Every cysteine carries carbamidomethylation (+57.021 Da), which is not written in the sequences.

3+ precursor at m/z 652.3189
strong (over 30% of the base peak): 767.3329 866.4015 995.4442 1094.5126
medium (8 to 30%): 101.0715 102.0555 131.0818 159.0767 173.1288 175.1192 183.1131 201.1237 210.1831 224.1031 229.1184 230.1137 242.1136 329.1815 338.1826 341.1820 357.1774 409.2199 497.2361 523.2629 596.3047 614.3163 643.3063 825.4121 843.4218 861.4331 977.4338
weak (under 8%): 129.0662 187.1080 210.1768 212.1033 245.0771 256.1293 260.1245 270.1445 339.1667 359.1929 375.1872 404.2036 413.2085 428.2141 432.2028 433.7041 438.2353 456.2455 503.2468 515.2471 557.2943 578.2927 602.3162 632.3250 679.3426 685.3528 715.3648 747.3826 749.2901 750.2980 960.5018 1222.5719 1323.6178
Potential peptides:
  ASTVSSVTQVEVDENAYR (very high)
Chemical formula: C81H131N23O33 | Precursor mass error: +3.5 ppm | Intensity explained: 80% | Cleavages seen: 13 of 17 | Protein match: Neuroepithelial cell-transforming gene 1 protein (NET1, Q7Z628) | Location: 538-555 | Protein's organism: Homo sapiens | Stretches of unproven order: A1-S2, S5-V7, D13-E14
Assignments: imm. Q = 101.07, imm. E = 102.06, a2 = 131.08, b2 = 159.08, TV-28 internal = 173.13, y1 = 175.12, TV-18 internal = 183.11, VS internal = 187.11, TV internal = 201.12, TQ-18 internal = 212.10, VE internal = 229.12, TQ internal = 230.11, b3-18 = 242.11, DE internal = 245.08, b3 = 260.12, VTQ internal = 329.18, y2 = 338.18, QVE-18 internal = 339.17, b4-18 = 341.18, QVE internal = 357.18, b4 = 359.19, STVS internal = 375.19, y3 = 409.22, b5-18 = 428.21, y7^2 = 433.70, QVEV internal = 456.25, b6-18 = 515.25, y4 = 523.26, b7-18 = 614.32, b7 = 632.33, b8-18 = 715.36, y6 = 767.33, b9-18 = 843.42, b9 = 861.43, y7 = 866.40, b10 = 960.50, y8-18 = 977.43, y8 = 995.44, y9 = 1094.51, y10 = 1222.57, y11 = 1323.62

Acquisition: Organism of origin: Homo sapiens. The sample: strain: U2OS; material: cells; method: Q Exactive HF; fraction: F2. Proteins were cut into peptides with trypsin. These are HCD spectra.